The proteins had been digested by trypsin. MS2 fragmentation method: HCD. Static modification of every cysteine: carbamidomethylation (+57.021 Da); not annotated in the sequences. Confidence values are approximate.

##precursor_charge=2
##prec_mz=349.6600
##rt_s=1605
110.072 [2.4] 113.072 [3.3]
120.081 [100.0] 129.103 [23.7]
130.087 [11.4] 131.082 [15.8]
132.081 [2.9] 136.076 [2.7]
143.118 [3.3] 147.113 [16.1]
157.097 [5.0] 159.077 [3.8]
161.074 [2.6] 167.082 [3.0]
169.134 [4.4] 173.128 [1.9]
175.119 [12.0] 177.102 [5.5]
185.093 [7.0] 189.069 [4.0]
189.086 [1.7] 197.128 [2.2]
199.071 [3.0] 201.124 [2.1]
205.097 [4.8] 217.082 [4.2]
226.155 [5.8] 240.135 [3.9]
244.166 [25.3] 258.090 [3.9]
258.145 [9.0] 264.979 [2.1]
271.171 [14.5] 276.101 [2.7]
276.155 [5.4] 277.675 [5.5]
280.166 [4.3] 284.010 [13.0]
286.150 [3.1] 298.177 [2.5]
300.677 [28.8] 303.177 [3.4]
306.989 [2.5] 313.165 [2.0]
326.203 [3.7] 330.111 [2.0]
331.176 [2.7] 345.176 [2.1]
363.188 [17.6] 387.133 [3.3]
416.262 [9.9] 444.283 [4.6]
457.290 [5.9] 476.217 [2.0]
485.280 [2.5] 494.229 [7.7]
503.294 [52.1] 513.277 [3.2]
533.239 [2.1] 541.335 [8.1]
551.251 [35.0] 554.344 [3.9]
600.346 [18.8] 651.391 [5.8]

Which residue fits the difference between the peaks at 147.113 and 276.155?
That is a gap of 129.042, so it matches glutamate (E) (residue mass 129.043).

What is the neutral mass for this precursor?
Neutral mass = 2 × (m/z − 1.00728) = 697.305 Da.

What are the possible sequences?
FGMSEK
Conf.: probable, 90%

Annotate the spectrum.
imm(F) 120.081
y5 551.251
y1-18 129.103
y3 363.188
y1 147.113
y1-17 130.087
y2-18 258.145
y4 494.229
a2 177.102
y2 276.155
b2 205.097
internal-GMS-18 258.090
internal-GMS 276.101
y3-18 345.176
y5-18 533.239
y4-18 476.217

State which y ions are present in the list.
y1, y2, y3, y4 and y5.

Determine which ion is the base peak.
The ion imm(F) gives the peak at m/z 120.081; it corresponds to the immonium ion of phenylalanine.